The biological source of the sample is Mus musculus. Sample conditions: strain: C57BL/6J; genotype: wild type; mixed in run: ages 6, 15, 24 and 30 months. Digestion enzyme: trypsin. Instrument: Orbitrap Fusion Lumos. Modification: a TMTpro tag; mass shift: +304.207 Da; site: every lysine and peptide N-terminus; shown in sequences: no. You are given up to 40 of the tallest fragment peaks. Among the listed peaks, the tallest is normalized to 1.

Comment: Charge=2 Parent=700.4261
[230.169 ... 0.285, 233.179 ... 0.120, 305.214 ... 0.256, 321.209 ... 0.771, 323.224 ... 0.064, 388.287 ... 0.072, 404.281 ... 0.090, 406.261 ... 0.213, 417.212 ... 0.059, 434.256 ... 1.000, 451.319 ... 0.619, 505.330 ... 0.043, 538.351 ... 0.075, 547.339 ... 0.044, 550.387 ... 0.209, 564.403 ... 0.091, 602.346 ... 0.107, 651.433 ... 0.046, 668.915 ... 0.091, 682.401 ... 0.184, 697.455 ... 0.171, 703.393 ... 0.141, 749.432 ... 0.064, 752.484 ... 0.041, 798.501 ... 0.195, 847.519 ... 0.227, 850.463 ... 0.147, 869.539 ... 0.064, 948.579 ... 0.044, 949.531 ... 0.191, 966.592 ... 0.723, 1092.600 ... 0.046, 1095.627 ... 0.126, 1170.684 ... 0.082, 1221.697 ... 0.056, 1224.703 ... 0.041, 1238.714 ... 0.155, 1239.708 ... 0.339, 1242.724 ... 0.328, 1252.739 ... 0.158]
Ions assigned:
* 451.319 = y1+ +K
* 550.387 = y2+ +V
* 697.455 = y3+ +F
* 798.501 = y4+ +T
* 869.539 = y5+ +A
* 966.592 = y6+ +P
* 434.256 = b1+ +E
* 602.346 = b3+ +PA
* 703.393 = b4+ +T
* 850.463 = b5+ +F
* 949.531 = b6+ +V
* 948.579 = y6-H2O+
* 406.261 = a1+
* 417.212 = int(PATF)
* 305.214 = cleaved tag
Candidate sequences:
1. EPATFVK - high, 99%
Elemental formula: C53[13C]14H108N10[15N]4O17 | Mass error: +0.6 ppm | Explained intensity: 53% | Bonds covered: 6 of 6 | From protein: Titin (Ttn, A2ASS6) | Precursor neutral mass: 1398.838 Da